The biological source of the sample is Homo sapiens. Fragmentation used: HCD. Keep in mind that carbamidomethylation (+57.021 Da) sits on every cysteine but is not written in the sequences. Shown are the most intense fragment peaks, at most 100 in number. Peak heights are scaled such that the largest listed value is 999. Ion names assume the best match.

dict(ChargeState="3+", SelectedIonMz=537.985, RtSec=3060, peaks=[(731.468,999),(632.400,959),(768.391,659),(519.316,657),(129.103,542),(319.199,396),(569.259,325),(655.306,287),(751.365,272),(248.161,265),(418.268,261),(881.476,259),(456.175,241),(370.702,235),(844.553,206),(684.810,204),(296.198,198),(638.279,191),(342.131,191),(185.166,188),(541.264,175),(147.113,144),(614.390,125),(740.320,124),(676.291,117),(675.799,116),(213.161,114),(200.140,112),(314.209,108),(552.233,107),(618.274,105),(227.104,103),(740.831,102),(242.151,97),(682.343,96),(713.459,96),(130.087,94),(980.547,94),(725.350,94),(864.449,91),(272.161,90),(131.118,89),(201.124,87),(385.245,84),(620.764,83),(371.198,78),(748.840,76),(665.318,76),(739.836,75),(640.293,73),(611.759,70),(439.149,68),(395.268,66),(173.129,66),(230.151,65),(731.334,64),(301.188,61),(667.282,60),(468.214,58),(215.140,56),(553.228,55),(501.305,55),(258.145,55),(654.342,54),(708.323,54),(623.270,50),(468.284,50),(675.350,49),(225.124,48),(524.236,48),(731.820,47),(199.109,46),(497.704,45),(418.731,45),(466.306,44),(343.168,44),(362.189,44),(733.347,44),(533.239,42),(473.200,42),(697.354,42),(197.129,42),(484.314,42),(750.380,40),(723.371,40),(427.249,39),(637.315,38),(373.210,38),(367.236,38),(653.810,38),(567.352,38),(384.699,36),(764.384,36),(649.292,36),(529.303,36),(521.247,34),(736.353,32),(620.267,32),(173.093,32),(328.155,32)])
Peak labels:
  147.113 y(1)
  248.161 y(2)
  319.199 y(3)
  418.268 y(4)
  519.316 y(5)
  632.400 y(6)
  731.468 y(7)
  844.553 y(8)
  200.140 b(2)
  541.264 b(5)
  655.306 b(6)
  328.155 b(6)^2+
  768.391 b(7)
  384.699 b(7)^2+
  881.476 b(8)
  980.547 b(9)
  129.103 y(1)-H2O
  130.087 y(1)-NH3
  230.151 y(2)-H2O
  301.188 y(3)-H2O
  201.124 y(4)-NH3^2+
  501.305 y(5)-H2O
  614.390 y(6)-H2O
  713.459 y(7)-H2O
  524.236 b(5)-NH3
  638.279 b(6)-NH3
  750.380 b(7)-H2O
  751.365 b(7)-NH3
  864.449 b(8)-NH3
  173.093 AT internal
  185.166 LV-CO internal
  197.129 LT-H2O internal
  199.109 PE-CO internal
  213.161 LV internal
  215.140 LT internal
  227.104 PE internal
  272.161 TVA internal
  296.198 VLT-H2O internal
  314.209 VLT internal
  342.131 PED internal
  373.210 TVAT internal
  385.245 LTVA internal
  456.175 PEDN internal
  569.259 PEDNL internal
  682.343 PEDNLL internal
Interpretation: AKPEDNLLVLTVATK, almost certain, 99%
Matched intensity: 72%
From protein: Procollagen-lysine,2-oxoglutarate 5-dioxygenase 1 (PLOD1, Q02809)
Precursor neutral mass: 1610.933 Da